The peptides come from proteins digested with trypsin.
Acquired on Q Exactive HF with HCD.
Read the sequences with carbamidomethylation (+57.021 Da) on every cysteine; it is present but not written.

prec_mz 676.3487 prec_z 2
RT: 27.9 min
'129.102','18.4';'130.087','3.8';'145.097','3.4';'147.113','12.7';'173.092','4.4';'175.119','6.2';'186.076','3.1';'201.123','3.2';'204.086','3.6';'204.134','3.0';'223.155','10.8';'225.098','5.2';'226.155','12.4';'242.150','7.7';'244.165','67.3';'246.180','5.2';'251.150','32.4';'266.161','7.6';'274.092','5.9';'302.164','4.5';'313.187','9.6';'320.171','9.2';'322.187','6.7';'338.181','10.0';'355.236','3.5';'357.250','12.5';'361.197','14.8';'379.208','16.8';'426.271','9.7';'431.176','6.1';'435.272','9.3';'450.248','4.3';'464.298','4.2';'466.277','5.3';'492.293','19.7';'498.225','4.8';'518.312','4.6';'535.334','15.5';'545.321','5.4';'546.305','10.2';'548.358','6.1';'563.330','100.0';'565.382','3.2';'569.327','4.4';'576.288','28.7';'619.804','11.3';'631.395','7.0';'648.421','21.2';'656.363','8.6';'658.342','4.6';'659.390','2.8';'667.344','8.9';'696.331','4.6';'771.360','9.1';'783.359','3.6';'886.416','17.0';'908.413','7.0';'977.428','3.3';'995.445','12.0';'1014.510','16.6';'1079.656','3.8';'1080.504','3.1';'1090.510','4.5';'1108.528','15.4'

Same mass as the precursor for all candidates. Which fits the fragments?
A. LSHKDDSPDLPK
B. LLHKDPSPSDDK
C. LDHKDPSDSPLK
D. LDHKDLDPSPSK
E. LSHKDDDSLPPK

A, which is LSHKDDSPDLPK. Matched b and y fragment ions: 17 for A, 2 for B, 6 for C, 2 for D and 12 for E.

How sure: firm
Peaks accounted for:
129.102 y1-H2O
130.087 y1-NH3
147.113 y1
201.123 b2
226.155 y2-H2O
244.165 y2
320.171 b3-H2O
338.181 b3
357.250 y3
466.277 b4
498.225 b9^2
569.327 y5
576.288 y10^2
619.804 y11^2
656.363 y6
667.344 precursor-H2O^2
696.331 b6
783.359 b7
886.416 y8
977.428 b9-H2O
995.445 b9
1014.510 y9
1090.510 b10-H2O
1108.528 b10